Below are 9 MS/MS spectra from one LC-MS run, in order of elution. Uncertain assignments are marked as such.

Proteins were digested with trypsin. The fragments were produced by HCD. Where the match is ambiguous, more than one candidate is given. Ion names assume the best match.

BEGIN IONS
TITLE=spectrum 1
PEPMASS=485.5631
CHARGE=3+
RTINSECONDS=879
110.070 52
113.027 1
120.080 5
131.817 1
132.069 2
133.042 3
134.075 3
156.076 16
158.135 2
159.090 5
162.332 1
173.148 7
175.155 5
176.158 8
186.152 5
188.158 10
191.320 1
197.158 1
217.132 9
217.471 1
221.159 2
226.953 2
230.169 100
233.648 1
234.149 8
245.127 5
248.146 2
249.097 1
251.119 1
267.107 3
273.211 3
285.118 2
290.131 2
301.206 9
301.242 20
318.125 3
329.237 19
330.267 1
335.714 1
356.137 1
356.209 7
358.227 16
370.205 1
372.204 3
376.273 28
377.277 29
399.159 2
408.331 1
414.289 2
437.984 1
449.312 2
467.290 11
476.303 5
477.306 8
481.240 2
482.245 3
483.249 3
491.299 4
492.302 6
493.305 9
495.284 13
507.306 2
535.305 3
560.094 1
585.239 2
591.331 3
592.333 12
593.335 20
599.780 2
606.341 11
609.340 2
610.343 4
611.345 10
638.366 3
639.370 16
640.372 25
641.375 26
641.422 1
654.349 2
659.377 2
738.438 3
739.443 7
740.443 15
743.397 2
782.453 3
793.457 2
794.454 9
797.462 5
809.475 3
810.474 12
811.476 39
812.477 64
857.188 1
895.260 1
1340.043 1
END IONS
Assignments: y1 +H 156.076, y2 +E 285.118, y3 +N 399.159, y4 +W 585.239, b1 +(tmt)-A 301.206, b2 +G 358.227, b3 +H 495.284, b3^2+ 248.146, b4 +P 592.333, b5^2+ +F 370.205, y2-H2O 267.107, a1 273.211, a3 467.290, immonium H 110.070, immonium F 120.080, immonium W 159.090, tag ion 230.169
Proposed sequence: (tmt)-AGHPFMWNEH
Probability correct: 95%

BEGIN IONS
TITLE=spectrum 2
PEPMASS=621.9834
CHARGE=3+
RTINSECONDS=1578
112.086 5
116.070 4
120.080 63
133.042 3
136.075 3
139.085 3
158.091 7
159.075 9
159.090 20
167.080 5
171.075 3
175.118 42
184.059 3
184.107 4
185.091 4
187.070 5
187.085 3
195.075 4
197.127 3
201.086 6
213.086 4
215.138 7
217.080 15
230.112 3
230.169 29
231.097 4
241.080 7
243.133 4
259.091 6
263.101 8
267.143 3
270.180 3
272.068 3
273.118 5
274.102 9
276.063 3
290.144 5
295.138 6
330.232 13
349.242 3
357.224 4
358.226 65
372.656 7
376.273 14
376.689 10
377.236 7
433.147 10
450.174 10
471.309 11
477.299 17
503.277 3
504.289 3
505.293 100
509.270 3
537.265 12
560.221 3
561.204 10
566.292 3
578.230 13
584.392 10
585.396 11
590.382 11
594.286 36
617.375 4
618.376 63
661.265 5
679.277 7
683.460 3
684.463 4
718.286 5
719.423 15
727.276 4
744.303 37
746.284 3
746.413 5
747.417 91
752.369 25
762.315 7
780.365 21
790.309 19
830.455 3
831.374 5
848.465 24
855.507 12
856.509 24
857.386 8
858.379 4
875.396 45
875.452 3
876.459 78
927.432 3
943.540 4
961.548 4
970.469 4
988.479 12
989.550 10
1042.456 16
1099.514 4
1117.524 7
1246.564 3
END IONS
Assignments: y1 +R 175.118, y2 +D 290.144, y3 +C(cam) 450.174, y4 +Q 578.230, y5 +T 679.277, y6 +T(-h2o) 762.315, y7 +L 875.396, y8 +L 988.479, y9 +E 1117.524, y10 +E 1246.564, b1 +(tmt)-Q 358.226, b2 +F 505.293, b3 +L 618.376, b4 +E 747.417, b5 +E 876.459, b6 +L 989.550, y1-NH3 158.091, y2-NH3 273.118, y3-NH3 433.147, y4-H2O 560.221, y4-NH3 561.204, y5-H2O 661.265, y6-H2O 744.303, y6-H2O^2+ 372.656, y7-H2O 857.386, y7-NH3 858.379, y8-H2O 970.469, y9-H2O 1099.514, a1 330.232, a2 477.299, a3 590.382, a4 719.423, a5 848.465, a6 961.548, T(-h2o)T-H2O internal 167.080, T(-h2o)T internal 185.091, LT(-h2o) internal 197.127, LE-CO internal 215.138, TQ internal 230.112, EE-CO internal 231.097, EE-H2O internal 241.080, LE internal 243.133, EE internal 259.091, C(cam)D internal 276.063, immonium R-NH3 112.086, immonium F 120.080, immonium C(cam) 133.042, tag ion 230.169
Proposed sequence: (tmt)-QFLEELLT(-h2o)TQC(cam)DR
Probability correct: 75%
Runners-up: (tmt)-QFLEELLTT(-h2o)QC(cam)DR (prob. 15%)
Positional isomers that this scan does not fully resolve.

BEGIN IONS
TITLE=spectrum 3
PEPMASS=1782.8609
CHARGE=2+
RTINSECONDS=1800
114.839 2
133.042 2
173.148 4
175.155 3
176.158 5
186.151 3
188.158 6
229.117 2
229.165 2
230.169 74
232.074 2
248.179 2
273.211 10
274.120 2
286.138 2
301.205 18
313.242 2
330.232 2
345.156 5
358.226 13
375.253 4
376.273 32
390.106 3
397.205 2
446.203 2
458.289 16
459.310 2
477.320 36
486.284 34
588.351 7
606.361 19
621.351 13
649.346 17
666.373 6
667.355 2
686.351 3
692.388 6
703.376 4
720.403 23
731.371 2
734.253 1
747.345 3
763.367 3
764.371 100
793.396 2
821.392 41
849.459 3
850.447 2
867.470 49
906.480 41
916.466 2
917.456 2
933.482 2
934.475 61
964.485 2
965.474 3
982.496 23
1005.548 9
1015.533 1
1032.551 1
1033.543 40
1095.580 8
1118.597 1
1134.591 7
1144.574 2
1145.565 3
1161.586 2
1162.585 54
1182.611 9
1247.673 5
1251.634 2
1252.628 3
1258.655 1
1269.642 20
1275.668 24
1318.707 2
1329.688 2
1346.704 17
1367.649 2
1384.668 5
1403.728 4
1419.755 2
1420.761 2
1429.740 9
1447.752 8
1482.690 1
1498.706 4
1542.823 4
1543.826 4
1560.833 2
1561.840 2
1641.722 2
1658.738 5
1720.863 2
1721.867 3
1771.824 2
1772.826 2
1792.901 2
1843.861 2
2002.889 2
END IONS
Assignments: y1 +K(tmt) 376.273, y2 +T 477.320, y3 +E 606.361, y4 +N 720.403, y5 +F 867.470, y6 +D 982.496, y7 +L 1095.580, y8 +S 1182.611, y9 +S 1269.642, y10 +D 1384.668, y11 +N 1498.706, y12 +C(cam) 1658.738, y13 +L 1771.824, y15 +C(cam)A 2002.889, b1 +(tmt)-A 301.205, b2 +G 358.226, b3 +Q 486.284, b4 +Y 649.346, b5 +D 764.371, b6 +G 821.392, b7 +L 934.475, b8 +V 1033.543, b9 +E 1162.585, b10 +L 1275.668, b11 +A 1346.704, b12 +T 1447.752, b13 +I 1560.833, b14 +C(cam) 1720.863, y2-H2O 459.310, y3-H2O 588.351, y4-NH3 703.376, y5-H2O 849.459, y5-NH3 850.447, y6-H2O 964.485, y6-NH3 965.474, y9-H2O 1251.634, y10-NH3 1367.649, y12-NH3 1641.722, b5-NH3 747.345, b7-H2O 916.466, b7-NH3 917.456, b8-H2O 1015.533, b9-H2O 1144.574, b9-NH3 1145.565, b11-NH3 1329.688, b12-H2O 1429.740, b13-H2O 1542.823, a1 273.211, a2 330.232, a3 458.289, a4 621.351, a6 793.396, a7 906.480, a8 1005.548, a9 1134.591, a10 1247.673, a11 1318.707, a12 1419.755, VE internal 229.117, C(cam)A internal 232.074, IC(cam) internal 274.120, DGL internal 286.138, IC(cam)A internal 345.156, C(cam)ND internal 390.106, ATIC(cam) internal 446.203, immonium C(cam) 133.042, tag ion 230.169, y9-H2O iso1 1252.628, a12 iso1 1420.761, b13-H2O iso1 1543.826, b13 iso1 1561.840, b14 iso1 1721.867, y13 iso1 1772.826
Proposed sequence: (tmt)-AGQYDGLVELATIC(cam)ALC(cam)NDSSLDFNETK(tmt) as its M+2 isotope
Probability correct: 99%

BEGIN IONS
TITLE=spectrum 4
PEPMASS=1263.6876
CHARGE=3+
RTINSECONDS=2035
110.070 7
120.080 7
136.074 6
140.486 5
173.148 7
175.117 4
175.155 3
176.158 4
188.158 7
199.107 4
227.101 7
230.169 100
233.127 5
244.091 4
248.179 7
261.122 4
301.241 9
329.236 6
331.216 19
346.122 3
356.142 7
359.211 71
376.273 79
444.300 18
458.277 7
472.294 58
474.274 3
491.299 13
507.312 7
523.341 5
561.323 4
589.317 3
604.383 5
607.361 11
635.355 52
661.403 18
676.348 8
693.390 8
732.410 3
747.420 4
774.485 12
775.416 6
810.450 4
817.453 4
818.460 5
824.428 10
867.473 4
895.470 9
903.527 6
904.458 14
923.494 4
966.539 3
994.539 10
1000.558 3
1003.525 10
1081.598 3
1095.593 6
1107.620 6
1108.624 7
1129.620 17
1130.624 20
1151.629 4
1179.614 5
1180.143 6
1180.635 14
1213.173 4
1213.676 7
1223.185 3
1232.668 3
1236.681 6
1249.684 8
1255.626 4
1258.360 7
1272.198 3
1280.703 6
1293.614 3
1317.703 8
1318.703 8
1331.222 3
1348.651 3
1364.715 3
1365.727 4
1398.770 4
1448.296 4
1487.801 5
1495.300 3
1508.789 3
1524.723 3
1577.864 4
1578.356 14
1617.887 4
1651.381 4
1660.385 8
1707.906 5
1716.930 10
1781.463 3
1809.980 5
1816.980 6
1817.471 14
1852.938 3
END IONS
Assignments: y1 +K(tmt) 376.273, y2 +D 491.299, y3 +L 604.383, y4 +G 661.403, y5 +L 774.485, y6 +E 903.527, y8 +PE 1129.620, y10 +ST 1317.703, y12 +GI 1487.801, y20^2+ 1213.173, b1 +(tmt)-E 359.211, b2 +I 472.294, b3 +Y 635.355, b4 +P 732.410, b5 +Y 895.470, b6 +V 994.539, b7 +I 1107.620, b9 +QE 1364.715, b11^2+ +LR 817.453, b17^2+ 1151.629, b18^2+ +G 1180.143, b19^2+ +I 1236.681, y2-NH3 474.274, a1 331.216, a2 444.300, a3 607.361, a5 867.473, a6 966.539, PT internal 199.107, PE internal 227.101, YP-CO internal 233.127, YP internal 261.122, PEE internal 356.142, immonium Y 136.074, tag ion 230.169, b7 iso1 1108.624, y8 iso1 1130.624, b18^2+ iso1 1180.635, y20^2+ iso1 1213.676, y10 iso1 1318.703, b9 iso1 1365.727
Proposed sequence: (tmt)-EIYPYVIQELRPTLN(deam)ELGISTPEELGLDK(tmt)
Probability correct: 80%
Runners-up: (tmt)-EIYPYVIQELRPTLNELGISTPEELGLDK(tmt) as its M+1 isotope (prob. 10%)
The extra dalton could be deamidation or an isotope peak.

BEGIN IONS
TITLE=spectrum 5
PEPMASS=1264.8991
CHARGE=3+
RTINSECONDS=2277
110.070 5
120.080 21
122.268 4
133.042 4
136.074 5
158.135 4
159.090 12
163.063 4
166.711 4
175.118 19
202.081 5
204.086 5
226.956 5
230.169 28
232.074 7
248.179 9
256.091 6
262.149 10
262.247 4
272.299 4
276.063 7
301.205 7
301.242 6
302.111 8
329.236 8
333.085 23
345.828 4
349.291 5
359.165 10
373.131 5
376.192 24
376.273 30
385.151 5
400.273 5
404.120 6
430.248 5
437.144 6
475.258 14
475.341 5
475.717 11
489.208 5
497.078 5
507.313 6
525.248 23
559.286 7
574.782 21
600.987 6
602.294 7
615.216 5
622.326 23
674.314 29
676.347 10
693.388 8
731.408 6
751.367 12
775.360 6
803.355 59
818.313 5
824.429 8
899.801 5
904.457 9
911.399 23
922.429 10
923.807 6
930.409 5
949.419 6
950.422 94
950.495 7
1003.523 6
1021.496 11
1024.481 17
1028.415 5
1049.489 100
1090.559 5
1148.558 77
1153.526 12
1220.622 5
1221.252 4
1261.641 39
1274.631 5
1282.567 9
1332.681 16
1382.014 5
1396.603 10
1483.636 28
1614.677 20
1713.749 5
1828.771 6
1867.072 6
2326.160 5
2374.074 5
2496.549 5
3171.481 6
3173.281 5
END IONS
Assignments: y1 +R 175.118, y2 +S 262.149, y3 +N 376.192, y4 +V 475.258, y5 +F 622.326, y6 +E 751.367, y7 +C(cam) 911.399, y8 +L 1024.481, y9 +E 1153.526, y10 +E 1282.567, y11 +N 1396.603, y12 +S 1483.636, y13 +M 1614.677, y14 +V 1713.749, y15 +D 1828.771, b1 +(tmt)-A 301.205, b2 +E 430.248, b3 +E 559.286, b4 +D 674.314, b5 +E 803.355, b6 +F 950.422, b7 +V 1049.489, b8 +V 1148.558, b9 +L 1261.641, b10 +A 1332.681, y3-NH3 359.165, a5 775.360, a6 922.429, a7 1021.496, SN internal 202.081, AC(cam) internal 232.074, C(cam)D internal 276.063, WD internal 302.111, C(cam)DG internal 333.085, NEE internal 373.131, AC(cam)DG internal 404.120, C(cam)EF internal 437.144, immonium F 120.080, immonium C(cam) 133.042, immonium W 159.090, tag ion 230.169
Proposed sequence: (tmt)-AEEDEFVVLAC(cam)DGIWDVMSNEELC(cam)EFVNSR as its M+1 isotope
Probability correct: 99%

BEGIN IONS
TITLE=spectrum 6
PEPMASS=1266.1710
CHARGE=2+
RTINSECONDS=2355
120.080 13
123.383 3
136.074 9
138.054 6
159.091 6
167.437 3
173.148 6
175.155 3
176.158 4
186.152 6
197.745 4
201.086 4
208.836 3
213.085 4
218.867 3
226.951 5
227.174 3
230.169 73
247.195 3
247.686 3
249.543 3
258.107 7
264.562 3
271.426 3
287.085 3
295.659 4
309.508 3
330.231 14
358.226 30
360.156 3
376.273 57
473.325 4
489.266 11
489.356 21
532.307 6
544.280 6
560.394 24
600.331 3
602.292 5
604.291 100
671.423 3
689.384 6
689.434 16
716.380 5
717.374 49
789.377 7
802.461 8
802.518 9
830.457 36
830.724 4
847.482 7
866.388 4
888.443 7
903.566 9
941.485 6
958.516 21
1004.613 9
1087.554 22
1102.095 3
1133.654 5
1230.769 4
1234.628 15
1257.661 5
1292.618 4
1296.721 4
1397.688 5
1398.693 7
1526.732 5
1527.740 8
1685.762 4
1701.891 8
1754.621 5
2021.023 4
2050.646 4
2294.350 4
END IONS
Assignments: y1 +K(tmt) 376.273, y2 +L 489.356, y3 +A 560.394, y4 +E 689.434, y5 +L 802.518, y6 +T 903.566, y7 +T 1004.613, y8 +E 1133.654, y9 +Y 1296.721, b1 +(tmt)-Q 358.226, b2 +M 489.266, b3 +D 604.291, b4 +L 717.374, b5 +L 830.457, b6 +Q 958.516, b7 +E 1087.554, b8 +F 1234.628, b9 +Y 1397.688, b10 +E 1526.732, y4-H2O 671.423, b6-NH3 941.485, a1 330.231, a4 689.384, a5 802.461, EA internal 201.086, LL internal 227.174, QE internal 258.107, MDL internal 360.156, immonium F 120.080, immonium Y 136.074, tag ion 230.169, b9 iso1 1398.693, b10 iso1 1527.740
Proposed sequence: (tmt)-QMDLLQEFYETTLEALK(tmt) as its M+1 isotope
Probability correct: 99%

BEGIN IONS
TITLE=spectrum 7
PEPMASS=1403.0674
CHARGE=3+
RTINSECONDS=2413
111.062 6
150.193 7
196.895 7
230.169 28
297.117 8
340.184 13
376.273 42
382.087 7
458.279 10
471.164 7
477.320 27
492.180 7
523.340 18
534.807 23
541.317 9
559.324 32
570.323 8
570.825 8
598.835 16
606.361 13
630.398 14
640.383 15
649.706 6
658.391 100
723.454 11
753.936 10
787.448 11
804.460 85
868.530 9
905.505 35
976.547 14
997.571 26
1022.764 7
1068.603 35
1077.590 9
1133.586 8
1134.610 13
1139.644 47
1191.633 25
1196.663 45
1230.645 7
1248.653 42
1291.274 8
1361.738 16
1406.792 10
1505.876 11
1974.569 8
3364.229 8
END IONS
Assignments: y1 +K(tmt) 376.273, y2 +T 477.320, y3 +E 606.361, y5 +PT 804.460, y6 +T 905.505, y7 +A 976.547, y8 +T 1077.590, y9 +G 1134.610, y10 +G 1191.633, y11 +G 1248.653, y12 +L 1361.738, y20^2+ 1133.586, b2 +(tmt)-EV 458.279, b3 +T 559.324, b4 +V 658.391, b6 +PL 868.530, b7 +E 997.571, b8 +A 1068.603, b9 +A 1139.644, b10 +G 1196.663, b12 +PL 1406.792, b13 +V 1505.876, y11-H2O 1230.645, b3-H2O 541.317, b4-H2O 640.383, a4 630.398, PLE internal 340.184, tag ion 230.169
Proposed sequence: (tmt)-EVTVPLEAAGPLVSDMTAILETEM(ox)TLGGGTATPTETK(tmt) as its M+2 isotope
Probability correct: 45%
Runners-up: (tmt)-EVTVPLEAAGPLVSDM(ox)TAILETEMTLGGGTATPTETK(tmt) as its M+2 isotope (prob. 40%)
Positional isomers that this scan does not fully resolve.

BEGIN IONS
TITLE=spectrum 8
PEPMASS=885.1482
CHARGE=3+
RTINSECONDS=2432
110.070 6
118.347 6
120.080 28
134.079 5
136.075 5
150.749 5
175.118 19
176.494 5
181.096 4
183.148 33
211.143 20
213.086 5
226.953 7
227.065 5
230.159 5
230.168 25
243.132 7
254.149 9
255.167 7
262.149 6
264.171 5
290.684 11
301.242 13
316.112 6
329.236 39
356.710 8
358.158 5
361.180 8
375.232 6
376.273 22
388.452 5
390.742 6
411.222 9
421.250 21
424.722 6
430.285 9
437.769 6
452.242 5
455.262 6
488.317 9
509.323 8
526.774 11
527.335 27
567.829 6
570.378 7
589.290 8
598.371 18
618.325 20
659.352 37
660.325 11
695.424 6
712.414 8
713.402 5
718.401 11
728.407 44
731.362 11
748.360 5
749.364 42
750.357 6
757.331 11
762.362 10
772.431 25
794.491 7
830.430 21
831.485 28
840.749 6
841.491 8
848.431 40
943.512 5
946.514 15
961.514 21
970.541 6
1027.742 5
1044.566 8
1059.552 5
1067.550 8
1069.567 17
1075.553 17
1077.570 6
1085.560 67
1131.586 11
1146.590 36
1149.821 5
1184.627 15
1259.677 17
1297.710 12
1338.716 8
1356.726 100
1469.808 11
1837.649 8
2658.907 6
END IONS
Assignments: nothing assigned
Proposed sequence: no reliable match

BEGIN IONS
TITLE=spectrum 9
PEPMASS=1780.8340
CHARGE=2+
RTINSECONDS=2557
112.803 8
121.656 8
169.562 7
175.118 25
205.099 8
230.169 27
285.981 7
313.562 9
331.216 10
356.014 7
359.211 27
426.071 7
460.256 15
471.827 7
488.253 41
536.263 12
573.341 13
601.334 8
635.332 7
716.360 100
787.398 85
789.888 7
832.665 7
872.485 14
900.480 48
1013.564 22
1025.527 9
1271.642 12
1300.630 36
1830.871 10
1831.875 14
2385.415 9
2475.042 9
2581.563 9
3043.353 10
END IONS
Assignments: y1 +R 175.118, y4 +MMV 536.263, y5 +V 635.332, y10 1300.630, y16 1830.871, b1 +(tmt)-E 359.211, b2 +E 488.253, b3 +L 601.334, b4 +D 716.360, b5 +A 787.398, b6 +I 900.480, b7 +I 1013.564, b9 +EE 1271.642, a1 331.216, a2 460.256, a3 573.341, a6 872.485, tag ion 230.169, y16 iso1 1831.875
Proposed sequence: (tmt)-EELDAIIEEVDEDGSGTIDFEEFLVMMVR as its M+1 isotope
Probability correct: 90%